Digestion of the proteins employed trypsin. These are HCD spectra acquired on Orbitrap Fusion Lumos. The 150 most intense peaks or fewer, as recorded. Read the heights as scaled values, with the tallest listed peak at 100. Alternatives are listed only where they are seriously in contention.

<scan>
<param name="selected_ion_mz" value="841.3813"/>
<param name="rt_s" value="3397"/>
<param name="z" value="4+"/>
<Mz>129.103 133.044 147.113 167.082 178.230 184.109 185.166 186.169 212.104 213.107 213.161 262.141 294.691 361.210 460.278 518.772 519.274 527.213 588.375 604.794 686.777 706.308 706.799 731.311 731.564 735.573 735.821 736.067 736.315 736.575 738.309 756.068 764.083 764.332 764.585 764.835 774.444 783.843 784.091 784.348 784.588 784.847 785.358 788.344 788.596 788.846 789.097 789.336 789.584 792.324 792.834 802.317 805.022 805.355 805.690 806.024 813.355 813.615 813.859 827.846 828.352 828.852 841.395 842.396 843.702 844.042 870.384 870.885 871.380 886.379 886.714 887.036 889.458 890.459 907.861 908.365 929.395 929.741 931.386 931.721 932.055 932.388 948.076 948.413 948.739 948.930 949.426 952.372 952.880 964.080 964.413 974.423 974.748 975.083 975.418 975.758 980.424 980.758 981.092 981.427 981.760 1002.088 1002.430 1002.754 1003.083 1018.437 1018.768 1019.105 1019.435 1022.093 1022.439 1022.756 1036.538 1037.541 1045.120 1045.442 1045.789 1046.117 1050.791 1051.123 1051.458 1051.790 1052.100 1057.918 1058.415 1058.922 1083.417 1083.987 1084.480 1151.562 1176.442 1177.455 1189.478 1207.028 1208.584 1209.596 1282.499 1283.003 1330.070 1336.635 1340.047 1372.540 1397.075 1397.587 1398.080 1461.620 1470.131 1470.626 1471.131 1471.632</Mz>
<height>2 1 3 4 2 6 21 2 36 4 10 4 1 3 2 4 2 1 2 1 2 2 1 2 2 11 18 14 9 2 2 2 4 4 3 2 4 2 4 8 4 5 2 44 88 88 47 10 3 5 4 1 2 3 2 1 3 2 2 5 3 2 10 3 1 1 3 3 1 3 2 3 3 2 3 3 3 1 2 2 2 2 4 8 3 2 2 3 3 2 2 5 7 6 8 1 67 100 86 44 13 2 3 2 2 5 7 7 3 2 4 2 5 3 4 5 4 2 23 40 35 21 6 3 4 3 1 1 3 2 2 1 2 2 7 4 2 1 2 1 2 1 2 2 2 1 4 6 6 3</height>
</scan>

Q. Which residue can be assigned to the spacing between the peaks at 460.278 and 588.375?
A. Taking the difference yields 128.097, in agreement with lysine (K), residue mass 128.095.

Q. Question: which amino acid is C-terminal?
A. Lysine [K].

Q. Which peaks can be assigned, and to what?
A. y(1) 147.113, y(2) 262.141, y(3) 361.210, y(4) 460.278, y(5) 588.375, y(5)^2 294.691, y(7) 774.444, y(8) 889.458, y(9) 1036.538, y(9)^2 518.772, y(10) 1151.562, y(11) 1208.584, y(11)^2 604.794, y(12) 1336.635, y(16)^2 870.384, y(20)^2 1083.987, y(22)^2 1207.028, y(22)^3 805.022, y(24)^3 886.379, y(26)^3 948.076, y(27)^2 1470.131, y(27)^3 980.424, y(28)^3 1018.437, y(28)^4 764.083, y(29)^3 1050.791, y(29)^4 788.344, b(2) 213.161, y(1)-H2O 129.103, y(27)-NH3^2 1461.620, a(2) 185.166, int. PGQED 527.213, imm(C(cam)) 133.044, a(2) isotope 186.169, y(9)^2 isotope 519.274, y(28)^4 isotope 764.332, y(28)^4 2nd isotope 764.585, y(28)^4 3rd isotope 764.835, y(29)^4 isotope 788.596, y(29)^4 2nd isotope 788.846, y(29)^4 3rd isotope 789.097, y(22)^3 isotope 805.355, y(22)^3 2nd isotope 805.690, y(22)^3 3rd isotope 806.024, y(16)^2 isotope 870.885, y(16)^2 2nd isotope 871.380, y(24)^3 isotope 886.714, y(8) isotope 890.459, y(26)^3 isotope 948.413, y(27)^3 isotope 980.758, y(27)^3 2nd isotope 981.092, y(27)^3 3rd isotope 981.427, y(28)^3 isotope 1018.768, y(28)^3 2nd isotope 1019.105, y(28)^3 3rd isotope 1019.435, y(9) isotope 1037.541, y(29)^3 isotope 1051.123, y(29)^3 2nd isotope 1051.458, y(29)^3 3rd isotope 1051.790, y(20)^2 isotope 1084.480, y(11) isotope 1209.596, y(27)^2 isotope 1470.626, y(27)^2 2nd isotope 1471.131, y(27)^2 3rd isotope 1471.632

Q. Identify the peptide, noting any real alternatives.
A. LVPNPGQEDMDRDGVGDAC[Carbamidomethyl]QGDFDADKVVDK - 99%